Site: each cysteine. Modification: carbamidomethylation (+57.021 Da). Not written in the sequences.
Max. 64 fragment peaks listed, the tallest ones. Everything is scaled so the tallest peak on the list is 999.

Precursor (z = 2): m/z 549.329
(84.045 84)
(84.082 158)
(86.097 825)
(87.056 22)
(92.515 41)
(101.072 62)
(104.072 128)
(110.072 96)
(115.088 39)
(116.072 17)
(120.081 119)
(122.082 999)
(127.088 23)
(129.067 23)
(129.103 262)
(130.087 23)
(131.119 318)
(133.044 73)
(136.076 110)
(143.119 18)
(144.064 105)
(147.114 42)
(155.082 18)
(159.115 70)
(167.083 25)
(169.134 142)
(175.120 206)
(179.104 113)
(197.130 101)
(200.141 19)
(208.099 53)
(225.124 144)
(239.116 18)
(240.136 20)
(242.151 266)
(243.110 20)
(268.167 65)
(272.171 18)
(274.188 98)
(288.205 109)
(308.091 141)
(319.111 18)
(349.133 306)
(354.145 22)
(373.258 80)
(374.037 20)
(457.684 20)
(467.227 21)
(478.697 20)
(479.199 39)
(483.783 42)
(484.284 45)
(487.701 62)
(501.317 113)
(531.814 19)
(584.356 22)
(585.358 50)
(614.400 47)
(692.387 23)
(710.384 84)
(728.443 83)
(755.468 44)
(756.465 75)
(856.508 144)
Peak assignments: 175.12: y1 +R | 274.19: y2 +V | 373.26: y3 +V | 501.32: y4 +Q | 614.40: y5 +L | 728.44: y6 +N | 856.51: y7 +Q | 242.15: b2 +LQ | 225.12: b2-17 | 467.23: b4-17 | 84.05: Q-17 immonium | 86.10: L/I immonium | 87.06: N immonium | 101.07: Q immonium
Putative peptide: LQQNLQVVR, probability 99%
Modifications: none | Elemental formula: C47H84N16O14 | Theoretical neutral mass: 1096.6353 Da | Bond coverage: 7 of 8 | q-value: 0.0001

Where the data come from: The study covers Ixodes scapularis and Oryctolagus cuniculus. Enzyme: trypsin. Recorded on Q Exactive HF.